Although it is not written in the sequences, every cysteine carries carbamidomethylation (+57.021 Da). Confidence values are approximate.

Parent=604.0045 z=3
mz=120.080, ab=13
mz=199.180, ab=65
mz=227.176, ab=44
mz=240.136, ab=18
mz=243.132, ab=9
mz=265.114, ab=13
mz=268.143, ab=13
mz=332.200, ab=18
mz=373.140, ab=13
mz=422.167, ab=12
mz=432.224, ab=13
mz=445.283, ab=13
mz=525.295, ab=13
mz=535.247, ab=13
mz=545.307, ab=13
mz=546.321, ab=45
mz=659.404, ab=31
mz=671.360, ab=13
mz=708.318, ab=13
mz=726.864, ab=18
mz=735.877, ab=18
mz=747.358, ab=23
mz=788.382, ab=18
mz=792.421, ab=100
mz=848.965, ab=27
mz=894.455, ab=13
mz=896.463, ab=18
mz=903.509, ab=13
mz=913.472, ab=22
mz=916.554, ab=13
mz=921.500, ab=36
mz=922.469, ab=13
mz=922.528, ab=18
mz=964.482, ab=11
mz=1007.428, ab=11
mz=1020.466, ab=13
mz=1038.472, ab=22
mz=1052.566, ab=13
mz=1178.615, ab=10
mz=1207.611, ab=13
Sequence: LLLEYEKYQELQLK (99%)
Chemical formula: C85H136N18O25
Mass error: -0.4 ppm
Backbone bonds with an ion: 7 of 13
Precursor neutral mass: 1808.992 Da
Marked peaks:
199.18	a2
227.18	b2
243.13	internal LE
525.30	y8++
671.36	y10++
726.86	y11-H2O++
735.88	y11++
792.42	y12++
848.97	y13++
903.51	y7-H2O
921.50	y7
1052.57	b8

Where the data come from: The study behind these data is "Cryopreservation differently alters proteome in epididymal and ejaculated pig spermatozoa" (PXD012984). Origin (species): Sus scrofa domesticus. Protein digestion was performed with trypsin. The instrument was TripleTOF 5600.